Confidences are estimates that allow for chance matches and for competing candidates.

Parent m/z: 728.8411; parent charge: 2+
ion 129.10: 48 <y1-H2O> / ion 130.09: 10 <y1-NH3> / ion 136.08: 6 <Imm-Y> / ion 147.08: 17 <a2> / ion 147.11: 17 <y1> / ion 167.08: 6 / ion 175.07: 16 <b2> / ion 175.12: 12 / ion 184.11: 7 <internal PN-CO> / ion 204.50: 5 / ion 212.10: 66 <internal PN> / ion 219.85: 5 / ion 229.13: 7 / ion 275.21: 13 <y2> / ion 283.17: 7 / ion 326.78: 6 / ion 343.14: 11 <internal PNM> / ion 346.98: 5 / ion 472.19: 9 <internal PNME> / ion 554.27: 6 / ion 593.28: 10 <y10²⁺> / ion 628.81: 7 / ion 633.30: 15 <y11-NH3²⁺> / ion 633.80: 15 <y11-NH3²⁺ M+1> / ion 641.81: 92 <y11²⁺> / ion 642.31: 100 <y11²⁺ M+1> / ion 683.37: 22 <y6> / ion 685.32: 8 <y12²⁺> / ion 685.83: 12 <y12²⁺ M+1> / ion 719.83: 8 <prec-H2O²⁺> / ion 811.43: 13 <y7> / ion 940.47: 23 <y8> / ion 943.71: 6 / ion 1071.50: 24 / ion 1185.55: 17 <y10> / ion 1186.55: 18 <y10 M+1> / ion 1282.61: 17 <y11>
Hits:
* SSPNMEQGSTYKK (0.99)
Theoretical neutral mass: 1455.6664 Da
Bonds covered: 8 of 12
Protein: Pleckstrin-2 (PLEK2, Q9NYT0)
Neutral mass: 1455.668 Da
Residues whose order the peaks leave open: N4-M5, G8-Y11

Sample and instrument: Species listed for the study: Homo sapiens and Mus musculus. Peptides were generated by digestion with trypsin. Instrument | Q Exactive.